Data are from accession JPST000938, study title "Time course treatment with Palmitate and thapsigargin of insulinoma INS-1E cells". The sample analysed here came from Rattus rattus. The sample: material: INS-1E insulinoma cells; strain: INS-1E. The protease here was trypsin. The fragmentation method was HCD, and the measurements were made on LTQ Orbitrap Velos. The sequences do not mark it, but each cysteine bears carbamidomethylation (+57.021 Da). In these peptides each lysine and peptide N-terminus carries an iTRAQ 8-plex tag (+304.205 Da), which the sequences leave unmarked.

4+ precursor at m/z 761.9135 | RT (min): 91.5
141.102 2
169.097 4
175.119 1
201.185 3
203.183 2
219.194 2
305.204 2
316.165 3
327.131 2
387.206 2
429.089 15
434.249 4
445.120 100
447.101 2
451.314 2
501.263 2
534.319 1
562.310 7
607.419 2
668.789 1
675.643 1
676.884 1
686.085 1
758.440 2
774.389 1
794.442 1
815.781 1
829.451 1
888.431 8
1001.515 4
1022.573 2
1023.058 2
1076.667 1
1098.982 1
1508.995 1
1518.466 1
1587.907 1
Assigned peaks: 175.119 y1 +R, 607.419 y2 +K, 1076.667 y6, 676.884 y8(2+) +FE, 758.440 y9(2+) +Y, 829.451 y11(2+) +AA, 1022.573 y15(2+), 434.249 b1 +E, 562.310 b2 +Q, 774.389 b4 +PD, 888.431 b5 +N, 1001.515 b6 +I, 534.319 a2, 1023.058 y15(2+) isotope
Best hit: EQPDNIPAFAAAYFENLLEKR [0.99]
Chemical formula: C125[13C]14H214N34[15N]2O40 | Monoisotopic mass: 3043.6228 Da | Precursor error: +0.7 ppm | Bond coverage: 11 of 20 | Stretches of unproven order: P3-D4, P7-A10, F14-E15, N16-E19